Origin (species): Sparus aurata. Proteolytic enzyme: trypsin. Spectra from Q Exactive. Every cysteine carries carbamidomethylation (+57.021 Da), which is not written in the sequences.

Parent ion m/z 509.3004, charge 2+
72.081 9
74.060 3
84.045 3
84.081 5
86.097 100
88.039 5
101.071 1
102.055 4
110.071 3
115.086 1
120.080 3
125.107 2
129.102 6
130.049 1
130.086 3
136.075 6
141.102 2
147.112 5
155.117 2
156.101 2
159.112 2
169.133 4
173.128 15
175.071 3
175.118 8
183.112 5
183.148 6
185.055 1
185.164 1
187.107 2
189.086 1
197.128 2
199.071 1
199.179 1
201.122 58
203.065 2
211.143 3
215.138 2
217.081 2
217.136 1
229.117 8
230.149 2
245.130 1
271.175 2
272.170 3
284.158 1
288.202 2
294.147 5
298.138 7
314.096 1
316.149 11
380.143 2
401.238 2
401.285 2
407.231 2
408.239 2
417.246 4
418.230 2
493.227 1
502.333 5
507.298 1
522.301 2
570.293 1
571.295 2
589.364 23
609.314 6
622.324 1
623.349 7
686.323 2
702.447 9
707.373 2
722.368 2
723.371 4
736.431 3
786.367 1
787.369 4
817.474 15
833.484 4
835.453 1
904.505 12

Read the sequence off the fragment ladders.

The precursor ion at m/z 509.3004 carries charge 2+, so its neutral mass is 1016.586 Da.

From a start of water plus a proton (19.018), the y ions read from the C-terminal end:
y1 175.118: +156.100 = R
y2 288.202: +113.084 = L/I
y3 401.285: +113.083 = L/I
y4 502.333: +101.048 = T
y5 589.364: +87.031 = S
y6 702.447: +113.083 = L/I
y7 817.474: +115.027 = D
y8 904.505: +87.031 = S
Step from the final y ion to the whole peptide (MH+): 113.09 = L/I

The b-ion series, read from the N-terminus, with a start of 1.007 (one proton):
b2 201.122: +200.115 = maybe L/I + S, or T + V; order not shown
b3 316.149: +115.027 = D

For the matched peptide, LSDISTLLR, the calculated mass is 1016.587 Da. Telling L from I takes more than these masses.

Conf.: confident, 99%
Assigned peaks: 175.12 is y1; 288.20 is y2; 401.29 is y3; 502.33 is y4; 589.36 is y5; 702.45 is y6; 817.47 is y7; 904.51 is y8; 201.12 is b2; 316.15 is b3; 271.18 is y2-NH3; 183.11 is b2-H2O; 298.14 is b3-H2O; 173.13 is a2; 175.07 is internal SD-CO; 185.06 is internal SD-H2O; 189.09 is internal ST; 197.13 is internal TL-H2O; 203.07 is internal SD; 215.14 is internal TL; 229.12 is internal DI; 74.06 is imm(T); 86.10 is imm(L/I); 88.04 is imm(D)